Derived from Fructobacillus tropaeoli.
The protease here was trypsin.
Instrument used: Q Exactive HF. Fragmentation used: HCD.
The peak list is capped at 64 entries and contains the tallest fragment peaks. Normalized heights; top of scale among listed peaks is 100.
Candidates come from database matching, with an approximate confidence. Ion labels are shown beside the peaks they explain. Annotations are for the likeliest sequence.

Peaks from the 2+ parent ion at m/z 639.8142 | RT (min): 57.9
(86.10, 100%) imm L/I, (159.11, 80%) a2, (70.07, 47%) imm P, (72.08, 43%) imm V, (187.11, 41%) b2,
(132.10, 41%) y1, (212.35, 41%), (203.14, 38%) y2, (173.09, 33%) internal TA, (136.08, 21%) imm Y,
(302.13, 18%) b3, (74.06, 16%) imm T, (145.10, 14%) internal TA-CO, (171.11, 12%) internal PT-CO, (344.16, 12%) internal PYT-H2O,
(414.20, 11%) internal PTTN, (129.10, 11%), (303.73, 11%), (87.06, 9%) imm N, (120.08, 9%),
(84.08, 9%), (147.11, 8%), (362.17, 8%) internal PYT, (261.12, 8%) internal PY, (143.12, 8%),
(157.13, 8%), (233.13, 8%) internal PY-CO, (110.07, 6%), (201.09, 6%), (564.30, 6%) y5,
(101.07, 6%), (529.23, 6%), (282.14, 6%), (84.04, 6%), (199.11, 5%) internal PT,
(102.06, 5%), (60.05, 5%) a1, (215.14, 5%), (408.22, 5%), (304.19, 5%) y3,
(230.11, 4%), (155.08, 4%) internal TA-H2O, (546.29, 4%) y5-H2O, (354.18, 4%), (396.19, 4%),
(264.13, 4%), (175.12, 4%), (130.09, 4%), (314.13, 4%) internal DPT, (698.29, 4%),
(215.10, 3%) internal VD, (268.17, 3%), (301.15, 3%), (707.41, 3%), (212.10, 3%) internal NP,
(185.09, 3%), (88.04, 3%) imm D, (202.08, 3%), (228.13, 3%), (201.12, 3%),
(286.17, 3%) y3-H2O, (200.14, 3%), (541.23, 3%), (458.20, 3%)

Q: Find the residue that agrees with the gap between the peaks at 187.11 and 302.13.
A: They sit 115.02 apart, and that matches aspartate (D) (residue mass 115.03).

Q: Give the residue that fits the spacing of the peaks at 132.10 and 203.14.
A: The distance between the peaks is 71.04, which fits the residue mass of alanine (A), 71.04.

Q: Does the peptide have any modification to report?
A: Negative.

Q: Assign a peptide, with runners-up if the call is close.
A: SVDPTTNPYTAL (confident)